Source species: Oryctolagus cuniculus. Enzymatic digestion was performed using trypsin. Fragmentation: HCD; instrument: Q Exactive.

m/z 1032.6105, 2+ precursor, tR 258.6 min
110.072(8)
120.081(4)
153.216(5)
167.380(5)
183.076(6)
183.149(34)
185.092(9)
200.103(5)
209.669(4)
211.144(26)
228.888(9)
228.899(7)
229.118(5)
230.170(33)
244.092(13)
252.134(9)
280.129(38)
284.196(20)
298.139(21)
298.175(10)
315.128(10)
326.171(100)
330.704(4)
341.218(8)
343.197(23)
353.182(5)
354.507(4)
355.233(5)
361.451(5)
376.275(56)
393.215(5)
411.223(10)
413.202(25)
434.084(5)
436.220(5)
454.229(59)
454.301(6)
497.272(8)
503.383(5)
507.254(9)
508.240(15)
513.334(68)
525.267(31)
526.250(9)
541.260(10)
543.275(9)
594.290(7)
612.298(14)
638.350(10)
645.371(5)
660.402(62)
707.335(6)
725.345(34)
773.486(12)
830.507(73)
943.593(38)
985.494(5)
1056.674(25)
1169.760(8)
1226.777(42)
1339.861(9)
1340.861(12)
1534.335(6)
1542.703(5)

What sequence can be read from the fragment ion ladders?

Precursor at m/z 1032.6105 and 2+, hence neutral mass 2063.206 Da.

From a start of water plus a proton (19.018), the y ions read from the C-terminal end:
y1 376.275: +357.257 = K(+229.16)
y2 513.334: +137.059 = H
y3 660.402: +147.068 = F
y4 773.486: +113.084 = L/I
y5 830.507: +57.021 = G
y6 943.593: +113.086 = L/I
y7 1056.674: +113.081 = L/I
y8 1169.760: +113.086 = L/I
y9 1226.777: +57.017 = G
y10 1339.861: +113.084 = L/I
Remainder from the last y ion to MH+: 724.35 = residues not identified by this step

b series, N-terminal end first, starting from the mass of a proton (1.007):
b? 298.139: +297.132 = residues not identified by this step
b? 411.223: +113.084 = L/I
b? 526.250: +115.027 = D
b? 725.345: +199.095 = a gap (could be A + Q, in either order)

That gives (297.132 Da)LD(199.095 Da)LGLLLGLFHK(tmt); these steps do not settle the rest. Mass does not tell L from I, so L stands for either.

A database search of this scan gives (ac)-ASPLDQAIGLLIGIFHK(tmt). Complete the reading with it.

Gap 297.132 -> (ac)-ASP (297.132)
Gap 199.095 -> QA (199.096)
Peptide mass: 2063.198 Da (calculated).

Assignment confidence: 99%
Annotation:
m/z 326.171: PLD internal
m/z 830.507: y5
m/z 513.334: y2
m/z 660.402: y3
m/z 454.229: PLDQ internal
m/z 376.275: y1
m/z 1226.777: y9
m/z 943.593: y6
m/z 280.129: b3-H2O
m/z 183.149: PL-CO internal
m/z 725.345: b7
m/z 230.170: whole tag
m/z 525.267: PLDQA internal
m/z 211.144: PL internal
m/z 1056.674: y7
m/z 413.202: SPLD internal
m/z 298.139: b3
m/z 284.196: IGL internal
m/z 508.240: b5-H2O
m/z 244.092: DQ internal
m/z 1340.861: y10 M+1
m/z 773.486: y4
m/z 298.175: SPL internal
m/z 638.350: PLDQAI internal
m/z 315.128: DQA internal
m/z 411.223: b4
m/z 185.092: SP internal
m/z 1339.861: y10
m/z 526.250: b5
m/z 1169.760: y8
m/z 110.072: imm H
m/z 707.335: b7-H2O
m/z 183.076: b2-H2O
m/z 355.233: AIGL internal
m/z 200.103: QA internal
m/z 393.215: b4-H2O
m/z 229.118: LD internal
m/z 120.081: imm F